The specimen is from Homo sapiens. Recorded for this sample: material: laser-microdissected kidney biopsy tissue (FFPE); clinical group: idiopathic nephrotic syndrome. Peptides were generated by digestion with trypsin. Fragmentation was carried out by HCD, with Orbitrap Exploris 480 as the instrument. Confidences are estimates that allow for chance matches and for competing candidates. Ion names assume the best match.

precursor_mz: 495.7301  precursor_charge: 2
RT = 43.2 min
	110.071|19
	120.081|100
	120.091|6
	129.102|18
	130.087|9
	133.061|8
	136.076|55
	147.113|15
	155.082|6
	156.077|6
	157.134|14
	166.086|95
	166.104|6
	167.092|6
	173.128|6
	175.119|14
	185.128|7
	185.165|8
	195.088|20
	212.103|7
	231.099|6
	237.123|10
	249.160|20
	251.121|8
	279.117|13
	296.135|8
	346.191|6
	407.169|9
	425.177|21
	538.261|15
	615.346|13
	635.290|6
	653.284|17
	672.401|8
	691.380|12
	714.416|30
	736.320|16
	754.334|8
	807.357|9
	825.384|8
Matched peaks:
ion	m/z
y1	166.086
y2	237.123
b2	195.088
b3	296.135
b4	425.177
b5	538.261
b6	653.284
b7	754.334
b4-H2O	407.169
b7-H2O	736.320
b8-H2O	807.357
a2	167.092
int(TE)	231.099
Imm-H	110.071
Imm-F	120.081
Proposed peptide: GHTEIDTAF - favoured, 80%; GHTELDTAF - outside chance, 20%
I/L variants: identical fragment masses.
Observed mass: 989.446 Da